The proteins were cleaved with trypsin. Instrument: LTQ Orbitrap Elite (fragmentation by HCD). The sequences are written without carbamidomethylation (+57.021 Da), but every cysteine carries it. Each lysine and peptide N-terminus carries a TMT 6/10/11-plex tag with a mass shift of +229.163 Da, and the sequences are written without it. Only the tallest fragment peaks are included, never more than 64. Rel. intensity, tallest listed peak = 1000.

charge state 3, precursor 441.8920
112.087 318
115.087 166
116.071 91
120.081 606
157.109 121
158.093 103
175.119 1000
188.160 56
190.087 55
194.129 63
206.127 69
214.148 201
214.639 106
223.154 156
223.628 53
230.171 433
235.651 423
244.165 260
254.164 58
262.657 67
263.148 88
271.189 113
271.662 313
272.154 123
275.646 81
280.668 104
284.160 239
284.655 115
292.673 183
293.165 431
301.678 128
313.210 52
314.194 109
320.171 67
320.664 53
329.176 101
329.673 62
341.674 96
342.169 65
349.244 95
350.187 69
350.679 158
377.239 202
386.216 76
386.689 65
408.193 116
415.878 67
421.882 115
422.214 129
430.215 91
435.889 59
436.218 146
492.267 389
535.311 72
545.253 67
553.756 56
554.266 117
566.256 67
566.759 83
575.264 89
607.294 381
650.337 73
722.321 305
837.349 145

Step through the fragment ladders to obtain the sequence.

Precursor record: m/z 441.8920 | charge 3+ | neutral mass 1322.654 Da.

b series (read from the N-terminus; start 1.007, a proton):
b1 377.239: +376.232 = F with the terminal +229.16
b2 492.267: +115.028 = D
b3 607.294: +115.027 = D
b4 722.321: +115.027 = D
b5 837.349: +115.028 = D
The last b ion falls 468.30 short of MH+ minus water, which corresponds to an open gap

Reading, N- to C-terminus: FDDDD[gap 468.30] (unresolved stretches are given as masses).

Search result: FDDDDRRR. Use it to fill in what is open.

RRR weighs 468.303, for the gap of 468.30.
Its calculated mass is 1322.653 Da, and the precursor gives 1322.654.

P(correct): 99%
Assigned peaks:
* 175.119 = y1+
* 120.081 = F immonium
* 230.171 = intact tag
* 293.165 = y4-NH3++
* 235.651 = y3-NH3++
* 492.267 = b2+
* 607.294 = b3+
* 112.087 = R-NH3 immonium
* 722.321 = b4+
* 244.165 = y3++
* 377.239 = b1+
* 292.673 = y4-H2O++
* 350.679 = y5-NH3++
* 436.218 = parent-NH3+++
* 837.349 = b5+
* 301.678 = y4++
* 157.109 = y1-H2O+
* 408.193 = y6-NH3++
* 314.194 = y2-NH3+
* 158.093 = y1-NH3+
* 349.244 = a1+
* 350.187 = y5-H2O++
* 435.889 = parent-H2O+++
* 313.210 = y2-H2O+